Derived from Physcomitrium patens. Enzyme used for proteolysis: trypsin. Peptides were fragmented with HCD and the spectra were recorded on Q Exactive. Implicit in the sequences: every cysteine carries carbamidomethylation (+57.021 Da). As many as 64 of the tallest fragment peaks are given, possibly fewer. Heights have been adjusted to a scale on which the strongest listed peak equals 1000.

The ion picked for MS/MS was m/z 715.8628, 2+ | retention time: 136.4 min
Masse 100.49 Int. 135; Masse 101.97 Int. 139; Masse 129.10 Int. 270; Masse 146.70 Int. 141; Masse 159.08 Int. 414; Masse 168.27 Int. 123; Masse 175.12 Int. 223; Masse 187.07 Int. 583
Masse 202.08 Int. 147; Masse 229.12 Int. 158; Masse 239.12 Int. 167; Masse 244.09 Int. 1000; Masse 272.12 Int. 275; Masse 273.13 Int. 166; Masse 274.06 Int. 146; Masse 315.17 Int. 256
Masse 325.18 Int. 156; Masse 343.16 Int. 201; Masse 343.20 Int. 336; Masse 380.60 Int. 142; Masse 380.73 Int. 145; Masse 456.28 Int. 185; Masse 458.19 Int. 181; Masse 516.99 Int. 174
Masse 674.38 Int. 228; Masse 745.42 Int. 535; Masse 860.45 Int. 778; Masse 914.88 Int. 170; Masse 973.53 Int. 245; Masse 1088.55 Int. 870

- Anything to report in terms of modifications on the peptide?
  No reportable modification.

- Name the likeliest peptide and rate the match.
  DAGVDIDAGTELVR, probability 0.99

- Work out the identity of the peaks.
  b3 (244.09), y10 (1088.55), y8 (860.45), b2 (187.07), y7 (745.42), a2 (159.08), internal-GVD (272.12), a4 (315.17), y9 (973.53), y6 (674.38), y1 (175.12), b4 (343.16), b5 (458.19), internal-DI (229.12)